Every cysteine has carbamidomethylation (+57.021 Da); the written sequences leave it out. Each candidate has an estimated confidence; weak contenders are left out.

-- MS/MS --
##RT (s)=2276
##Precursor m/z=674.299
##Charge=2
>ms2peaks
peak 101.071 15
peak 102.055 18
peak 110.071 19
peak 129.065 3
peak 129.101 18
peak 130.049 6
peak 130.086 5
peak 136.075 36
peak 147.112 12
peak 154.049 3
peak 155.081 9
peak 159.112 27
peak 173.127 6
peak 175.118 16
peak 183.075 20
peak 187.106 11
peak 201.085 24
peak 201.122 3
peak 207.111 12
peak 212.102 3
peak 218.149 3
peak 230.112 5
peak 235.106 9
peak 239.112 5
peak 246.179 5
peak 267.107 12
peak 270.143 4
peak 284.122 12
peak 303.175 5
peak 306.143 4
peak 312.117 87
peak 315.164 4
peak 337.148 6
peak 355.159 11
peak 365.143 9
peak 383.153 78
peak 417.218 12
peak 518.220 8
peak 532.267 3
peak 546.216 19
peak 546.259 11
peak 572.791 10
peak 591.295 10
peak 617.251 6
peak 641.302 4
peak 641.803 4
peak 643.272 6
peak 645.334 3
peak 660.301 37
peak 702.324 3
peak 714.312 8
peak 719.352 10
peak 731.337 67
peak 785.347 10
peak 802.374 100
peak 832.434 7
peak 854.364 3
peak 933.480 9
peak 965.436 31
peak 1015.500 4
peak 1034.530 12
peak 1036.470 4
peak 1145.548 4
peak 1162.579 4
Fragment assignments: imm. Q = 101.07, imm. E = 102.06, imm. Y = 136.08, a2 = 155.08, y1 = 175.12, b2 = 183.08, int. AE = 201.09, int. AY-CO = 207.11, int. AY = 235.11, a3 = 284.12, y2 = 303.18, int. AYA = 306.14, b3 = 312.12, a4 = 355.16, b4-H2O = 365.14, b4 = 383.15, y3 = 417.22, a5 = 518.22, b5 = 546.22, y4 = 546.26, b6 = 617.25, y5-NH3 = 643.27, y5 = 660.30, y6-NH3 = 714.31, y6 = 731.34, y7-NH3 = 785.35, y7 = 802.37, y8 = 965.44, y9 = 1036.47
Sequence: [-17.0265]-QAEAYAANENQR [0.99]
PTMs: cyclisation to pyroglutamate on the N-terminus | Share of listed intensity explained: 73% | Neutral mass: 1346.583 Da | Stretches of unproven order: Q1-A2

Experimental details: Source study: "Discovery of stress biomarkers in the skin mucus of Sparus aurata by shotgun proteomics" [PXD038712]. The sample was sourced from Sparus aurata. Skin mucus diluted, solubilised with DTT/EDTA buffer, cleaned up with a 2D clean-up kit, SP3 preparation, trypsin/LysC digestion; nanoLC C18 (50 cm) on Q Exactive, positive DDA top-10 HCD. Sample details: material: skin mucus; treatment: hypoxia. Peptides were generated by digestion with trypsin. Instrument used: Q Exactive.